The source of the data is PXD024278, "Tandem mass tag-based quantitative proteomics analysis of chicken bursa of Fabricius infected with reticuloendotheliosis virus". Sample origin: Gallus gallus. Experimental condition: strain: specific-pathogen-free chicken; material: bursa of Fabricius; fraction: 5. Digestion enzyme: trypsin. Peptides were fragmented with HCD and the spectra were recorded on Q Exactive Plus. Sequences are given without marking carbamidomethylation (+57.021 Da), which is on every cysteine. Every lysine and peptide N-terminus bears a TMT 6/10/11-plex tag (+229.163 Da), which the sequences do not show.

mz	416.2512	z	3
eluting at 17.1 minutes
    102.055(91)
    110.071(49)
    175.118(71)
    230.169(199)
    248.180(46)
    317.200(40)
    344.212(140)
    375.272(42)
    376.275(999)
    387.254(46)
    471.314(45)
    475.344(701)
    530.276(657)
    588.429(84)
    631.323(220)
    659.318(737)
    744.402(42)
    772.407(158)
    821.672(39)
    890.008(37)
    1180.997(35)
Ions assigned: y1 +K 376.275; y2 +V 475.344; y3 +L 588.429; b1 +N 344.212; b3 +AD 530.276; b4 +E 659.318; b5 +L 772.407; a2 387.254; a4 631.323; a5 744.402; immonium E 102.055; whole tag 230.169
Putative IDs:
* NADELVK, very strong, 98%
From protein: T-complex protein 1 subunit alpha (TCP1, Q5ZMG9); Residues: 106-112; Species: Gallus gallus; Precursor neutral mass: 1245.732 Da; Residues whose order the peaks leave open: A2-D3